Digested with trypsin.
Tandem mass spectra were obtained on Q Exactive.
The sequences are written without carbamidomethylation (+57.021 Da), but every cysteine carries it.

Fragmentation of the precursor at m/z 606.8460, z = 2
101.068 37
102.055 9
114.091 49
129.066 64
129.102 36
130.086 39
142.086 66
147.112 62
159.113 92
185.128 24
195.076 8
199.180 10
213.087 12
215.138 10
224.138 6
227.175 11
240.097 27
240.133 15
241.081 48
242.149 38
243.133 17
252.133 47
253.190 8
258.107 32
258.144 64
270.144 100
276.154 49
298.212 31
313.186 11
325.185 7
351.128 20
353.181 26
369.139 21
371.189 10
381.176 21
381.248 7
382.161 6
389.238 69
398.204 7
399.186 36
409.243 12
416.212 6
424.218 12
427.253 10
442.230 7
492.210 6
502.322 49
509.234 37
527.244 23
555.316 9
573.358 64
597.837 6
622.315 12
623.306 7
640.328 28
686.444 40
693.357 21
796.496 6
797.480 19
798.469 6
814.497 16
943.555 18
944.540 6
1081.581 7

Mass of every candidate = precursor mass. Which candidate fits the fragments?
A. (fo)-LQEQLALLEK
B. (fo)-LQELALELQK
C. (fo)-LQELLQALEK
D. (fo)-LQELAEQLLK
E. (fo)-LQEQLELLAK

Final answer: A, (fo)-LQEQLALLEK.

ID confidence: 90%
Matched peaks:
| m/z | ion |
|---|---|
| 102.055 | immonium E |
| 114.091 | a_1 |
| 129.102 | y_1-H2O |
| 130.086 | y_1-NH3 |
| 142.086 | b_1 |
| 147.112 | y_1 |
| 185.128 | internal LA |
| 199.180 | internal LL-CO |
| 215.138 | internal LE-CO |
| 227.175 | internal LL |
| 240.097 | internal QE-H2O |
| 242.149 | a_2 |
| 243.133 | internal LE |
| 252.133 | b_2-H2O |
| 258.107 | internal QE |
| 258.144 | y_2-H2O |
| 270.144 | b_2 |
| 276.154 | y_2 |
| 298.212 | internal LAL |
| 313.186 | internal QLA |
| 371.189 | a_3 |
| 381.176 | b_3-H2O |
| 382.161 | b_3-NH3 |
| 389.238 | y_3 |
| 399.186 | b_3 |
| 427.253 | internal ALLE |
| 442.230 | internal EQLA |
| 502.322 | y_4 |
| 509.234 | b_4-H2O |
| 527.244 | b_4 |
| 573.358 | y_5 |
| 597.837 | prec-H2O²⁺ |
| 622.315 | b_5-H2O |
| 623.306 | b_5-NH3 |
| 640.328 | b_5 |
| 686.444 | y_6 |
| 693.357 | b_6-H2O |
| 796.496 | y_7-H2O |
| 797.480 | y_7-NH3 |
| 814.497 | y_7 |